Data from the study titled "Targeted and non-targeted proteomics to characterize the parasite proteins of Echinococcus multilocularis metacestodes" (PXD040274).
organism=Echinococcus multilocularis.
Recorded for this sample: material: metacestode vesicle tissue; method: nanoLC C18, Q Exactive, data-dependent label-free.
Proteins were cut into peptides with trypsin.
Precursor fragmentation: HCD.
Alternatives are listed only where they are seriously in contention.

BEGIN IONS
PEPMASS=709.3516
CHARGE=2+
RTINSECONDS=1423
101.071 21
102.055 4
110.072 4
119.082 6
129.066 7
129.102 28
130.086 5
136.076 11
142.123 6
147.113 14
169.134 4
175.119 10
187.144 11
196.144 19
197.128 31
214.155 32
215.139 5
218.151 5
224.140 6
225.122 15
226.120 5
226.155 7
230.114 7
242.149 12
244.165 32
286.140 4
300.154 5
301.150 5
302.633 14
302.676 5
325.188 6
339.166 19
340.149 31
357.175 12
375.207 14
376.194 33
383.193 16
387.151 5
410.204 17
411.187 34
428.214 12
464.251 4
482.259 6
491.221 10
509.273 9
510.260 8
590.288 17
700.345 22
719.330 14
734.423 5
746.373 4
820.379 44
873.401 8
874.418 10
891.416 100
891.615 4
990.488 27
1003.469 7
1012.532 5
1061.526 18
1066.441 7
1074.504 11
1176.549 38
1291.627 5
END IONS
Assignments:
mz,ion
175.119,y1 +R
376.194,y3 +SN
491.221,y4 +D
590.288,y5 +V
719.330,y6 +E
820.379,y7 +T
891.416,y8 +A
990.488,y9 +V
1061.526,y10 +A
1176.549,y11 +D
242.149,b2 +QL
357.175,b3 +D
428.214,b4 +A
873.401,y8-H2O
224.140,b2-H2O
225.122,b2-NH3
339.166,b3-H2O
340.149,b3-NH3
410.204,b4-H2O
411.187,b4-NH3
509.273,b5-H2O
510.260,b5-NH3
101.071,a1
214.155,a2
700.345,parent-H2O^2+
286.140,internal DAV
300.154,internal LDA
102.055,immonium E
First choice: QLDAVATEVDSNR - secure
Formula: C57H96N18O24 | Calculated mass: 1416.6845 Da | Backbone bonds with an ion: 10 of 12 | Source protein: Xaa pro aminopeptidase (EmuJ_000864100, A0A068YFP8) | Location: 131-143